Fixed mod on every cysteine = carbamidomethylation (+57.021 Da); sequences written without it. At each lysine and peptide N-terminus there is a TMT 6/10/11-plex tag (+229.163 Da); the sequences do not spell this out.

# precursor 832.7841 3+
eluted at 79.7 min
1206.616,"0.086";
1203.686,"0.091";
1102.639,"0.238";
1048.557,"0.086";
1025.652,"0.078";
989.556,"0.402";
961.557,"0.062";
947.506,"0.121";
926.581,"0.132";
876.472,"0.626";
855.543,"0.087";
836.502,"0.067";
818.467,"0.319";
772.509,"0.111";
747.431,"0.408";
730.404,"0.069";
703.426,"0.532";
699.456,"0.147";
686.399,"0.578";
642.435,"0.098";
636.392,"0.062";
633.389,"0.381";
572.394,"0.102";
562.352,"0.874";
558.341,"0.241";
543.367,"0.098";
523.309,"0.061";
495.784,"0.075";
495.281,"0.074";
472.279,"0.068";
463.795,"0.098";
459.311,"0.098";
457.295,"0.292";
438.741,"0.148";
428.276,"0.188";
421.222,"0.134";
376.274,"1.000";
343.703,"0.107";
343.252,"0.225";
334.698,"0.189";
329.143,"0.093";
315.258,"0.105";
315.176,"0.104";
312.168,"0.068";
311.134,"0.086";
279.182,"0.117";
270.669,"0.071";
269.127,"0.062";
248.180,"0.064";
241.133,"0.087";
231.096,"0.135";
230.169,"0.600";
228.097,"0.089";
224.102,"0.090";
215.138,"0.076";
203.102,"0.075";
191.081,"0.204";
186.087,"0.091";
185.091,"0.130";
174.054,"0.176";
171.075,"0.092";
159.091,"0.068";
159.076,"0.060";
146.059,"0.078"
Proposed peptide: INTQW(kyn)LLTSGTTEANAWK [90%]
Formula: C106[13C]8H180N26[15N]2O34
Theoretical neutral mass: 2495.3426 Da
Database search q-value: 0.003
Source protein: Streptavidin (P22629)
Neutral mass: 2495.330 Da
Order not fixed by the main ion series: G10-T11
Explained peaks:
* 159.076 = internal-GT
* 159.091 = immonium W
* 185.091 = internal-TT-H2O
* 186.087 = internal-AN
* 203.102 = internal-TT
* 215.138 = internal-LT
* 230.169 = intact tag
* 231.096 = internal-TE
* 315.258 = a1
* 343.252 = b1
* 376.274 = y1
* 457.295 = b2
* 558.341 = b3
* 562.352 = y2
* 633.389 = y3
* 686.399 = b4
* 730.404 = y4-NH3
* 747.431 = y4
* 818.467 = y5
* 876.472 = b5
* 947.506 = y6
* 961.557 = a6
* 989.556 = b6
* 1048.557 = y7
* 1102.639 = b7
* 1203.686 = b8
* 1206.616 = y9

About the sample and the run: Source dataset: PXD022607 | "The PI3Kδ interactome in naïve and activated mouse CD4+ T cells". The sample analysed here came from Mus musculus. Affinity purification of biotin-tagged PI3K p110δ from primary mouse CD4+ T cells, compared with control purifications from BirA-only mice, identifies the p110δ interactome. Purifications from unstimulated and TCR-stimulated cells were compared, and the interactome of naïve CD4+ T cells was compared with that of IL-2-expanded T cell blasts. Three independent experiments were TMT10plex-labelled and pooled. Conditions of this sample: material: CD4+ T cell blasts; extract: streptavidin affinity purification; mixed: p110δ-AviTag vs control pull-down, unstimulated vs TCR-stimulated. The protease here was trypsin. The measurements used Q Exactive Plus as the mass spectrometer and HCD for fragmentation.